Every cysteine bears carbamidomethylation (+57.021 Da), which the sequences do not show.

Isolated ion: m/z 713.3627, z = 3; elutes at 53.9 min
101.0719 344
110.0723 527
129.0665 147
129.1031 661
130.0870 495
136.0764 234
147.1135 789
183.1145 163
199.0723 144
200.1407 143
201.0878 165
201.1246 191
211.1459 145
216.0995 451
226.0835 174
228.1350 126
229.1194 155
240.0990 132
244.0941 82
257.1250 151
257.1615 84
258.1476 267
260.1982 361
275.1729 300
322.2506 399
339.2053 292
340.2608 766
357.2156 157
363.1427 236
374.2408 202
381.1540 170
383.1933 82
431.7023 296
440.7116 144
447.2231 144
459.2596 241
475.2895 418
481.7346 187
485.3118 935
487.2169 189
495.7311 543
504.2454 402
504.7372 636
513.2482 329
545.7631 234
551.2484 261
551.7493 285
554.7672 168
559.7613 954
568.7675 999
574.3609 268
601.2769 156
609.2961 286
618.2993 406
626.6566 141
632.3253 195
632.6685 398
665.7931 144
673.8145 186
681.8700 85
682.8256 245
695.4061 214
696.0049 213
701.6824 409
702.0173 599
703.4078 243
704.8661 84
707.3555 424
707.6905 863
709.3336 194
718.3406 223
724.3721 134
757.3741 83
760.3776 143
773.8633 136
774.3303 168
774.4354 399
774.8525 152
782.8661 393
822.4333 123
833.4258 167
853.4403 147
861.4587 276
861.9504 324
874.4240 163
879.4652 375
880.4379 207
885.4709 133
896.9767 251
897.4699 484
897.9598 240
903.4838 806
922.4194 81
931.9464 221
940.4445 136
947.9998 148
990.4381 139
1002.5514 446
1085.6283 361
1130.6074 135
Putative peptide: ENHNRTQQQVEAEVTNIK (0.99)
Modifications: none
Protein: COP9 signalosome complex subunit 7b (COPS7B, Q9H9Q2)
Residues the ladder does not order: E1-N2, R5-Q7
Annotated peaks: 101.0719 is imm(Q); 110.0723 is imm(H); 129.1031 is y1-H2O+; 130.0870 is y1-NH3+; 147.1135 is y1+; 183.1145 is int. VT-H2O; 200.1407 is int. QV-CO; 201.0878 is int. EA; 201.1246 is int. VT; 216.0995 is a2+; 226.0835 is b2-H2O+; 228.1350 is int. QV; 229.1194 is int. VE; 244.0941 is b2+; 257.1250 is int. QQ; 260.1982 is y2+; 357.2156 is y3-NH3+; 363.1427 is b3-H2O+; 374.2408 is y3+; 381.1540 is b3+; 431.7023 is b7-H2O++; 440.7116 is b7++; 475.2895 is y4+; 495.7311 is b8-H2O++; 504.7372 is b8++; 559.7613 is b9-H2O++; 568.7675 is b9++; 574.3609 is y5+; 609.2961 is b10-H2O++; 618.2993 is b10++; 673.8145 is b11-H2O++; 682.8256 is b11++; 703.4078 is y6+; 707.3555 is parent-H2O+++; 707.6905 is parent-NH3+++; 709.3336 is b12-H2O++; 718.3406 is b12++; 773.8633 is b13-H2O++; 774.4354 is y7+; 782.8661 is b13++; 822.4333 is y14++; 879.4652 is y15++; 885.4709 is y8-H2O+; 903.4838 is y8+; 947.9998 is y16++; 1002.5514 is y9+; 1130.6074 is y10+

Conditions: The specimen is from Homo sapiens. Sample details: method: Q Exactive, LC-MS/MS. Proteins were digested with trypsin. Fragmentation | HCD.